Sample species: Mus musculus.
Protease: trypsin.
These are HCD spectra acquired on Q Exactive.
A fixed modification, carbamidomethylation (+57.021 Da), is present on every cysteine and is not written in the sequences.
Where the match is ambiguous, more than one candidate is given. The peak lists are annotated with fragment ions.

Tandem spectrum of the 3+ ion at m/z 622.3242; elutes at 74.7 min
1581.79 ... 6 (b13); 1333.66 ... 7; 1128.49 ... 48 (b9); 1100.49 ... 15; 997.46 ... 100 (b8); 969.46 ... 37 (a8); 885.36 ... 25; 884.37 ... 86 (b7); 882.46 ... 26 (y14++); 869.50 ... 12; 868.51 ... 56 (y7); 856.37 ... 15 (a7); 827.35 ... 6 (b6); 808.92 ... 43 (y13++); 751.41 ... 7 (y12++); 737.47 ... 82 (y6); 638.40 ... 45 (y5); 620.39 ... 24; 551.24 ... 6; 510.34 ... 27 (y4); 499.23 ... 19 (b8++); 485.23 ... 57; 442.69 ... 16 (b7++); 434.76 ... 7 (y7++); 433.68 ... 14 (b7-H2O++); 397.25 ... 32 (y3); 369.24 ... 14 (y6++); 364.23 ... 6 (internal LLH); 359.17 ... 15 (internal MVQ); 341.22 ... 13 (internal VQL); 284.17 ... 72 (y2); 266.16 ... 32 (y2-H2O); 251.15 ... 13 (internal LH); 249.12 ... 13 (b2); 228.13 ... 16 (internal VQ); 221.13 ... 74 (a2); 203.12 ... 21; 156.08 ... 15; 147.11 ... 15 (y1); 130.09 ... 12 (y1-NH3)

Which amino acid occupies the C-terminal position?
It is lysine (K).

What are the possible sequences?
1. TFDRFCGLMVQLLHK (0.99)